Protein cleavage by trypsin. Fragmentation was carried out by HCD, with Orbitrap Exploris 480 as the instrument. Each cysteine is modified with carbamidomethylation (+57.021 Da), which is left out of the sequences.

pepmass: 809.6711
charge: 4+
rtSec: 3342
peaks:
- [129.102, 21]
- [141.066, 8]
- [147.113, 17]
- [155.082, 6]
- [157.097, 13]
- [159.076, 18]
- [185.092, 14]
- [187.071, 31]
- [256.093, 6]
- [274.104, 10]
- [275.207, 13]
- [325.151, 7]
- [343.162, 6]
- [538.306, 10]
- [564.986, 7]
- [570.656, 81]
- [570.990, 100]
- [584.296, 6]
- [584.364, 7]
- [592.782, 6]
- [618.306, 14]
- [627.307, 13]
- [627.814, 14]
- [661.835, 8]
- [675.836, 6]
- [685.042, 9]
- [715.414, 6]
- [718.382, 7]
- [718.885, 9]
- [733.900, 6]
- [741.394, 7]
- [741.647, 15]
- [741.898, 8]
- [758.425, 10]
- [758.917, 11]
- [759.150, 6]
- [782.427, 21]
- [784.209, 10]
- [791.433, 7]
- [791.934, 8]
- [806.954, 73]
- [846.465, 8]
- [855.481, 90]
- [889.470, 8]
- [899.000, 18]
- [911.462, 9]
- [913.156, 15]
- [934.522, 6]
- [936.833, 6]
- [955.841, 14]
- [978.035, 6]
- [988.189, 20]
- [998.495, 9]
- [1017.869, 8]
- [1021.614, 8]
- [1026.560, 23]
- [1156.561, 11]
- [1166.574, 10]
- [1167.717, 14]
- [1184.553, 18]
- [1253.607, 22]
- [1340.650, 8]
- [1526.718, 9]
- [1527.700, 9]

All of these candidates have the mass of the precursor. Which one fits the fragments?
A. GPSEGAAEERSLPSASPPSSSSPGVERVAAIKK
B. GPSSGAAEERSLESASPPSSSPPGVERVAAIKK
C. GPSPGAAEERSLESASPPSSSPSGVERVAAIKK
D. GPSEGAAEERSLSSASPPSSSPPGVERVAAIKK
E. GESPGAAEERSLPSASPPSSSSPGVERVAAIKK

Candidate E. Tally of matched b and y ions: 22 for A, 5 for B, 12 for C, 13 for D and 24 for E.

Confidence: very strong, 99%
Labelled peaks:
147.113: y1 +K
275.207: y2 +K
1167.717: y11
584.364: y11 2+
758.425: y15 2+
806.954: y16 2+ +P
538.306: y16 3+
855.481: y17 2+ +P
570.656: y17 3+
899.000: y18 2+ +S
934.522: y19 2+ +A
978.035: y20 2+ +S
1026.560: y21 2+ +P
846.465: y25 3+
889.470: y26 3+ +E
913.156: y27 3+ +A
936.833: y28 3+ +A
955.841: y29 3+ +G
988.189: y30 3+ +P
741.394: y30 4+
187.071: b2 +GE
274.104: b3 +S
1184.553: b12
592.782: b12 2+
1526.718: b16
129.102: y1-H2O
256.093: b3-H2O
159.076: a2
1156.561: a12
155.082: int PG
157.097: int GV
185.092: int SP
343.162: int PSAS
570.990: y17 3+ M+1
741.647: y30 4+ M+1
741.898: y30 4+ M+2